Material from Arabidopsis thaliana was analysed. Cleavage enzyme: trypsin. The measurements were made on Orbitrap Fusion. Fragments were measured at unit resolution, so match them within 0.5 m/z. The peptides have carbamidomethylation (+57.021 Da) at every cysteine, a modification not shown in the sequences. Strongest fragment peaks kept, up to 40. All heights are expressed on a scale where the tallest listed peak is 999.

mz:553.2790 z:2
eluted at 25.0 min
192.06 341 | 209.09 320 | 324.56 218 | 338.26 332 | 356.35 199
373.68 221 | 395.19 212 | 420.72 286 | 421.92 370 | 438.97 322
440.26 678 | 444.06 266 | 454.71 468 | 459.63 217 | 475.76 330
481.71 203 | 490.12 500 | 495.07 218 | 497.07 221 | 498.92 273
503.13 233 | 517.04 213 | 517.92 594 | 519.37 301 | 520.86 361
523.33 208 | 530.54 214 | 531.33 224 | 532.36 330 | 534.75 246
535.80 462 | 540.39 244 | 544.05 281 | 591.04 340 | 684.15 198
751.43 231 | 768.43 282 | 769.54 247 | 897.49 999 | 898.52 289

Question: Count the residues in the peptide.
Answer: Number of residues: 9.

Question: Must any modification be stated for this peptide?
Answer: None to report.

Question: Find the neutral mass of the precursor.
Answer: 1104.543 Da, obtained as 2 × (m/z − 1.00728).

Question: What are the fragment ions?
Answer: 503.13 (y4); 768.43 (y6); 897.49 (y7); 517.92 (y8^2); 209.09 (b2); 338.26 (b3); 751.43 (y6-NH3); 898.52 (y7 13C)

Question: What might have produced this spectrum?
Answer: AHEQHLQSR
How sure: 0.99
Alternatives: none close

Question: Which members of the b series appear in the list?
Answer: b2 and b3.

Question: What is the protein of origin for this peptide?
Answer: Cytoplasmic 60S subunit biogenesis factor REI1 homolog 1 (REIL1, Q8H1G5), residues 82 to 90.

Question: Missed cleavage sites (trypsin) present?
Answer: None.

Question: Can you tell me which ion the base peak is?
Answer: m/z 897.49 is y7: the last 7 residues (EQHLQSR), charge 1+.